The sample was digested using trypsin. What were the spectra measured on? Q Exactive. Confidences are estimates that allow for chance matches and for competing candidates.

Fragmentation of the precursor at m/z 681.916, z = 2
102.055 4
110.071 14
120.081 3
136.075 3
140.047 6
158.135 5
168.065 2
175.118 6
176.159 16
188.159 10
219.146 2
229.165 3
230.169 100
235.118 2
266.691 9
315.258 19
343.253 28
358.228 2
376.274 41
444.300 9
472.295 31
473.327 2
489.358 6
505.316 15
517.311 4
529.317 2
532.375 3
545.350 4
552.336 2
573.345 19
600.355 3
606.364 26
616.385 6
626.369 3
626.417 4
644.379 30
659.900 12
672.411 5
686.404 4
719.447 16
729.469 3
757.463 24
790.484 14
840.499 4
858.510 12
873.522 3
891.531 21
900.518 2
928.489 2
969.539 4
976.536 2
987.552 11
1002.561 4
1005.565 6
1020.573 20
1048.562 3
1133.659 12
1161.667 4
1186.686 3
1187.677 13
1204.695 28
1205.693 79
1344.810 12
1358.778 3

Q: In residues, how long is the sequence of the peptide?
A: The peptide is 8 residues long.

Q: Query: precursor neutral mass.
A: 1361.817 Da, i.e. (m/z − 1.00728) × 2.

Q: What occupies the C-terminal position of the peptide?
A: Lysine, K.

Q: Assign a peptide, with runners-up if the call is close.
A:
1. (tmt)-LETALTEK(tmt), 99%

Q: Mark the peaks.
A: {"376.274": "y1 +K(tmt)", "505.316": "y2 +E", "606.364": "y3 +T", "719.447": "y4 +L", "790.484": "y5 +A", "891.531": "y6 +T", "1020.573": "y7 +E", "343.253": "b1 +(tmt)-L", "472.295": "b2 +E", "573.345": "b3 +T", "644.379": "b4 +A", "757.463": "b5 +L", "858.510": "b6 +T", "987.552": "b7 +E", "873.522": "y6-H2O", "1002.561": "y7-H2O", "626.369": "b4-H2O", "840.499": "b6-H2O", "969.539": "b7-H2O", "315.258": "a1", "444.300": "a2", "545.350": "a3", "616.385": "a4", "729.469": "a5", "102.055": "E immonium", "230.169": "intact tag"}

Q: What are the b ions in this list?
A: b1, b2, b3, b4, b5, b6 and b7.

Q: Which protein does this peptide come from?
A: Uncharacterized protein (NEMVEDRAFT_v1g221287, A7T2A4), residues 689 to 696.

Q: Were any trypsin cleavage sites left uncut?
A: No, none.

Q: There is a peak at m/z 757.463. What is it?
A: The ion at m/z 757.463 is b5, corresponding to the first 5 residues (LETAL), charge 1+.